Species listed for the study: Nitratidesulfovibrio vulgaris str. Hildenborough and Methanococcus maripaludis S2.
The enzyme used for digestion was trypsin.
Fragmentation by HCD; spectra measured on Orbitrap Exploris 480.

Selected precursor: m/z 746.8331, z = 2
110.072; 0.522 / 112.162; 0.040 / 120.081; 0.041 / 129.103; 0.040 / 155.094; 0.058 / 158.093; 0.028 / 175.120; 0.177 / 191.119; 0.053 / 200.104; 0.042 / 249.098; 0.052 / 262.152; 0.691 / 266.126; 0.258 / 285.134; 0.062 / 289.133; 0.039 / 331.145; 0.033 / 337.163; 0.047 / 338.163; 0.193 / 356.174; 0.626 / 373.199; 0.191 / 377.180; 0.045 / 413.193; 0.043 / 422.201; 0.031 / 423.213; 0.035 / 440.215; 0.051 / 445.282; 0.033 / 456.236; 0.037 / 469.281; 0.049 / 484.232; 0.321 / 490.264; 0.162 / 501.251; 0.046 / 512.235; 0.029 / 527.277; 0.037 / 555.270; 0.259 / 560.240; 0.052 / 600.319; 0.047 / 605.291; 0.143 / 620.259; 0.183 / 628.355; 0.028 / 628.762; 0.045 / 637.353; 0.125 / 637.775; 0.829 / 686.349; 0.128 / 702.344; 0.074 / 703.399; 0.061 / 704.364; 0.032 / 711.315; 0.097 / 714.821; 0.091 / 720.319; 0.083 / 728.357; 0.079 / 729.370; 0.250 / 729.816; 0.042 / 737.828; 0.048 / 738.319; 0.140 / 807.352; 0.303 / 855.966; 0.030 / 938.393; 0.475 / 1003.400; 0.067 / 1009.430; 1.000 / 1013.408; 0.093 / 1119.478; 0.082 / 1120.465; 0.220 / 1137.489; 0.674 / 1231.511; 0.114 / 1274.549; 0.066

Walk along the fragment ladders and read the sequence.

Converting the precursor at m/z 746.8331 (2+) to neutral mass gives 1491.652 Da.

For the y series, read from the C-terminus and start from water plus a proton (19.018):
y1 175.120: +156.102 = R
y2 262.152: +87.032 = S
y3 377.180: +115.028 = D
y4 490.264: +113.084 = L/I
y5 605.291: +115.027 = D
y6 720.319: +115.028 = D
y7 807.352: +87.033 = S
y8 938.393: +131.041 = M
y9 1009.430: +71.037 = A
y10 1137.489: +128.059 = Q
y11 1274.549: +137.060 = H
From the end of the y ladder to the whole peptide (MH+): 218.11 = possibly A + F

The b ladder begins at 1.007 (a proton) and is read from the N-terminus:
b? 356.174: +355.167 = a gap (residues unknown)
b? 484.232: +128.058 = Q
b? 555.270: +71.038 = A
b? 1003.400: +448.130 = a gap (residues unknown)
b? 1231.511: +228.111 = possibly D + L/I, or E + V, or M + P
Last b -> MH+ - H2O (whole peptide): 243.14 = possibly D + K, or R + S

These singly charged ions give only part of the sequence: [gap 218.11]HQAMSDDLDSR. Mass does not tell L from I, so L stands for either.

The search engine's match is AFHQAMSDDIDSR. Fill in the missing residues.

AF accounts for the 218.11 gap (calc. 218.106).
Peptide mass: 1491.641 Da (calculated).

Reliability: confident, 99%
Explained peaks: 175.120 y1, 262.152 y2, 377.180 y3, 490.264 y4, 605.291 y5, 720.319 y6, 807.352 y7, 938.393 y8, 1009.430 y9, 1137.489 y10, 1274.549 y11, 637.775 y11++, 711.315 y12++, 356.174 b3, 484.232 b4, 555.270 b5, 1003.400 b9, 1231.511 b11, 158.093 y1-NH3, 1119.478 y10-H2O, 1120.465 y10-NH3, 560.240 y10-H2O++, 338.163 b3-H2O, 191.119 a2, 456.236 a4, 527.277 a5, 737.828 prec-H2O++, 738.319 prec-NH3++, 200.104 QA internal, 266.126 HQ internal, 285.134 FH internal, 331.145 QAM internal, 337.163 HQA internal, 413.193 FHQ internal, 110.072 Imm-H, 120.081 Imm-F